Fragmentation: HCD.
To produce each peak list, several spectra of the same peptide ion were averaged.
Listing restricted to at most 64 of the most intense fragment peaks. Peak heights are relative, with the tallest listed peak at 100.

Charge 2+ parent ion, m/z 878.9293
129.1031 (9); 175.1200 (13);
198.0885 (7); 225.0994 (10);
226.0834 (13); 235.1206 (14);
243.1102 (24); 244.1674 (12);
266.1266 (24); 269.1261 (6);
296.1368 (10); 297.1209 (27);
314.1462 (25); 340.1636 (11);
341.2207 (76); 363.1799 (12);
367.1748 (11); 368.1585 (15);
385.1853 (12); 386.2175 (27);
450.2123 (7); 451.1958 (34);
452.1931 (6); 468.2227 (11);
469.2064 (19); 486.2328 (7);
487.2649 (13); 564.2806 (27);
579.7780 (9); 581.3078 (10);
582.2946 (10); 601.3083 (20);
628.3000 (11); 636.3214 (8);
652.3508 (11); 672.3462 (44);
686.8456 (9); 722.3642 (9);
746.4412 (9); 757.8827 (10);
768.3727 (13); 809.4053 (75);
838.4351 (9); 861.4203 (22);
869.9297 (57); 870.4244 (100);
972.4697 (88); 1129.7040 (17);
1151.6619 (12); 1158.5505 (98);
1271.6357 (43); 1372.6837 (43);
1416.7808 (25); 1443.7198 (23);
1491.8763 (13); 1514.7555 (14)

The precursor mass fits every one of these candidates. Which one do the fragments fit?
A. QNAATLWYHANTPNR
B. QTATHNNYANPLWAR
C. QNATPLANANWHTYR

The answer is QNAATLWYHANTPNR, option A. Match counts for b and y ions: 21 for A, 1 for B and 7 for C.

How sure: 99%
Identified fragments: 175.1200: y1, 225.0994: b2-H2O, 226.0834: b2-NH3, 243.1102: b2, 296.1368: b3-H2O, 297.1209: b3-NH3, 314.1462: b3, 367.1748: b4-H2O, 368.1585: b4-NH3, 385.1853: b4, 386.2175: y3, 468.2227: b5-H2O, 469.2064: b5-NH3, 486.2328: b5, 487.2649: y4, 564.2806: int. TLWY, 579.7780: y9++, 581.3078: b6-H2O, 582.2946: b6-NH3, 601.3083: y5, 636.3214: y10++, 672.3462: y6, 686.8456: y11++, 722.3642: y12++, 757.8827: y13++, 768.3727: b7-NH3, 809.4053: y7, 869.9297: prec-H2O++, 870.4244: prec-NH3++, 972.4697: y8, 1158.5505: y9, 1271.6357: y10, 1372.6837: y11, 1443.7198: y12, 1514.7555: y13